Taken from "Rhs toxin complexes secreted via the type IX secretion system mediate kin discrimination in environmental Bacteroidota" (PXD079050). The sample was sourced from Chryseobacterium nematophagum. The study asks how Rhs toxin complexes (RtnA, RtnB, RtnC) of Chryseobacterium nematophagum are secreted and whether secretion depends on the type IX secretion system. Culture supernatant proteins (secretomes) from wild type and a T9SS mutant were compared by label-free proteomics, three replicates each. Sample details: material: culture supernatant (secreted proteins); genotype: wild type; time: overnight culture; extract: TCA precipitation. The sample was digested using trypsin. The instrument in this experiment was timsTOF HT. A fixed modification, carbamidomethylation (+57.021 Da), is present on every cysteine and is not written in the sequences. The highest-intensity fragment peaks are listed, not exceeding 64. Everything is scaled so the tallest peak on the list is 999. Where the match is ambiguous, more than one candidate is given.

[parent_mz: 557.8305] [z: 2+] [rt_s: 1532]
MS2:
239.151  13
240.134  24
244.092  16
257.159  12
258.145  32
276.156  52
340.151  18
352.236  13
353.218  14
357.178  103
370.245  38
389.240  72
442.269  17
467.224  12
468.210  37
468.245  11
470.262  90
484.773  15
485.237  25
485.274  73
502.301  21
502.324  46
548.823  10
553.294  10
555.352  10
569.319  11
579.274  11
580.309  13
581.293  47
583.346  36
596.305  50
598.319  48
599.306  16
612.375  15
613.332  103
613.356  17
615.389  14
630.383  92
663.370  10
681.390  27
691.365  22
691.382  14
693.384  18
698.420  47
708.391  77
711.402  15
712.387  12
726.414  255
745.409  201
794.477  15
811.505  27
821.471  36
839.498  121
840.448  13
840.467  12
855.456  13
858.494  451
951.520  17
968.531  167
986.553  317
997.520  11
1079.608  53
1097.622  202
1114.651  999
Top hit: KQIDQLIEK (confidence 0.75); alternatively KQLDQLIEK (confidence 0.20)
Leucine and isoleucine cannot be told apart here.
Neutral mass: 1113.646 Da
Annotation under the best match:
m/z 239.151: b2-H2O
m/z 240.134: b2-NH3
m/z 244.092: internal DQ
m/z 257.159: b2
m/z 258.145: y2-H2O
m/z 276.156: y2
m/z 352.236: b3-H2O
m/z 353.218: b3-NH3
m/z 357.178: internal QID
m/z 370.245: b3
m/z 389.240: y3
m/z 468.245: b4-NH3
m/z 470.262: internal IDQL
m/z 484.773: b8^2
m/z 485.237: internal QIDQ
m/z 485.274: b4
m/z 502.324: y4
m/z 548.823: p-H2O^2
m/z 596.305: b5-NH3
m/z 612.375: y5-H2O
m/z 613.332: b5
m/z 613.356: y5-NH3
m/z 630.383: y5
m/z 698.420: a6
m/z 726.414: b6
m/z 745.409: y6
m/z 811.505: a7
m/z 839.498: b7
m/z 858.494: y7
m/z 951.520: b8-NH3
m/z 986.553: y8
m/z 1114.651: p